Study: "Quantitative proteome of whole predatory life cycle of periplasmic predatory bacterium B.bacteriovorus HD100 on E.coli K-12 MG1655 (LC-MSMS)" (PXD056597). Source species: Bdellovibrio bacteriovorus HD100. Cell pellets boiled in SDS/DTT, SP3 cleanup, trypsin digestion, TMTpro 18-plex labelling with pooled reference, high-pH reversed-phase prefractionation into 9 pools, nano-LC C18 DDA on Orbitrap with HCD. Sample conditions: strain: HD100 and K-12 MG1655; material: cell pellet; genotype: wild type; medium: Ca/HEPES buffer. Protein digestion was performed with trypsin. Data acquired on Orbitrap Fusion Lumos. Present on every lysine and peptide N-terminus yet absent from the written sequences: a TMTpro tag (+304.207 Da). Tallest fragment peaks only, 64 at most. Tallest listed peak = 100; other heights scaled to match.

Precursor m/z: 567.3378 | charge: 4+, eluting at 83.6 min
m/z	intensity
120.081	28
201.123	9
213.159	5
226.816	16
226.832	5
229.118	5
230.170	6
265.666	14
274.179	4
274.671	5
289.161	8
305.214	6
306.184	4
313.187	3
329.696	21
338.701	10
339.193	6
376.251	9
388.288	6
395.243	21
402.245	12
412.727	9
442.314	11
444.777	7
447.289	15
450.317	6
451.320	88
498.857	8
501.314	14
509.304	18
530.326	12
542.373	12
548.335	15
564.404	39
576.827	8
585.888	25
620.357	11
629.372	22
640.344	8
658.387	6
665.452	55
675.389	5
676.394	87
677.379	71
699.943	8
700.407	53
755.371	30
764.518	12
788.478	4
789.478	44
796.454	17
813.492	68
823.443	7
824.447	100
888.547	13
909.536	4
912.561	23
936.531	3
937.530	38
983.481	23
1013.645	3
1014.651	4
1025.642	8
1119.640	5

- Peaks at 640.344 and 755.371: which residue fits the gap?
  gap=115.027; residue=aspartate (D); residue mass=115.027

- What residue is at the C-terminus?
  K (lysine).

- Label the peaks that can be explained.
  120.081 is imm(F), 305.214 is cleaved tag, 442.314 is y2^2, 451.320 is y1, 498.857 is y3^2, 509.304 is b2, 542.373 is y4^2, 585.888 is y5^2, 640.344 is b3, 699.943 is y7^2, 755.371 is b4, 983.481 is b6

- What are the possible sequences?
  1. GFMDLDISSLKK (almost certain, 99%)

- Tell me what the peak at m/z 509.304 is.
  What appears at m/z 509.304 is b2, namely the first 2 residues (GF), charge 1+.

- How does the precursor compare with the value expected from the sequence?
  The deviation from the calculated m/z of 567.3379 is -0.1 ppm.